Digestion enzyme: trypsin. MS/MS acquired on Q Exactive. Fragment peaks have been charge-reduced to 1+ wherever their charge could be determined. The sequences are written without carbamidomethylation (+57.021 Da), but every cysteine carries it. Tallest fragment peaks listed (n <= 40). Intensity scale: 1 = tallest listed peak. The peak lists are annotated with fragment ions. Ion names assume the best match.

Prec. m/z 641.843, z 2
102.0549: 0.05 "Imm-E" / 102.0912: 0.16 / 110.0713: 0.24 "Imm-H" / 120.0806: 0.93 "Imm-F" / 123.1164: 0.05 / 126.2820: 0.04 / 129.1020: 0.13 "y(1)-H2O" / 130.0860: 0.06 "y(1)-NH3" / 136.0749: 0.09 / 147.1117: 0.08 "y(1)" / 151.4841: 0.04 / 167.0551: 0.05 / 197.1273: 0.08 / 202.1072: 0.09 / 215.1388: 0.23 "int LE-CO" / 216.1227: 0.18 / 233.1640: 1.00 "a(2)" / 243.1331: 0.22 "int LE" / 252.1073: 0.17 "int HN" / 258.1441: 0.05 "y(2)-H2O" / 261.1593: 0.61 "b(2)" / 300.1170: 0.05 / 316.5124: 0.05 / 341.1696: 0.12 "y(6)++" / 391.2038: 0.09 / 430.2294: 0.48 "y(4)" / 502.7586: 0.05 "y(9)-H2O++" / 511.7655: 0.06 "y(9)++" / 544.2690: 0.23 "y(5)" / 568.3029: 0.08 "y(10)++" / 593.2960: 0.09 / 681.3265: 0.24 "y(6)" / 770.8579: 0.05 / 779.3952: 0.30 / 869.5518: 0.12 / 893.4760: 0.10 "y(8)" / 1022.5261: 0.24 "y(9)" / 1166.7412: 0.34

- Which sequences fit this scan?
  1. FLEIVHNPGEK, confident

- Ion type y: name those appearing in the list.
  y1, y4, y5, y6, y8, y9 and y10.

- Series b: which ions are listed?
  b2.